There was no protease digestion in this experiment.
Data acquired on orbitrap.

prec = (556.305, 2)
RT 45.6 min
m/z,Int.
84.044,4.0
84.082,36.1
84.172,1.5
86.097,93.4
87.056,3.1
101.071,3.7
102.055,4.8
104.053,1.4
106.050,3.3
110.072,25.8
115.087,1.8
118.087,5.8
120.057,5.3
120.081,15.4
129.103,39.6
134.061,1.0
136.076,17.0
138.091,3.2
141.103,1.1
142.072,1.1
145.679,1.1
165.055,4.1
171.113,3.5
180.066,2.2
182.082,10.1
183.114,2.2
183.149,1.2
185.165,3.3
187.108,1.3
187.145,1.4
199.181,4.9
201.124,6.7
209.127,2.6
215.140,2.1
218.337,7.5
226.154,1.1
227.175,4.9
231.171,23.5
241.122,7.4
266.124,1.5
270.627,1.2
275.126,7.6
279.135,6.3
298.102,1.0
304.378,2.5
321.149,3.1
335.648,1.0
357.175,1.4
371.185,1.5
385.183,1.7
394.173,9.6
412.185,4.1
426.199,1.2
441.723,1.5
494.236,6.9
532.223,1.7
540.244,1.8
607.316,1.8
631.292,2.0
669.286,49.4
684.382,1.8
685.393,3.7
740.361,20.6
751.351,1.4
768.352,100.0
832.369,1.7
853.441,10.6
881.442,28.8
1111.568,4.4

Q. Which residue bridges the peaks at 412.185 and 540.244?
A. The interval measures 128.059 and matches glutamine (Q), residue mass 128.059.

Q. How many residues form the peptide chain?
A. Number of residues: 9.

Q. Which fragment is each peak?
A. 118.087: y1+, 231.171: y2+, 275.126: b2+, 412.185: b3+, 540.244: b4+, 270.627: b4++, 669.286: b5+, 768.352: b6+, 881.442: b7+, 394.173: b3-H2O+, 740.361: a6+, 853.441: a7+, 199.181: internal IL-CO, 227.175: internal IL, 266.124: internal HQ, 357.175: internal QEV, 494.236: internal HQEV, 84.044: imm E-H2O, 86.097: imm L/I, 101.071: imm Q, 102.055: imm E, 110.072: imm H

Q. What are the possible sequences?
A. HHHQEVILV
Probability correct: 99%

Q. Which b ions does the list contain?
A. b2, b3, b4, b5, b6 and b7.

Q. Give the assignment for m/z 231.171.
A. The peak at m/z 231.171 is assigned to y2+, which represents the last 2 residues (LV), charge 1+.

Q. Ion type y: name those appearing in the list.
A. y1 and y2.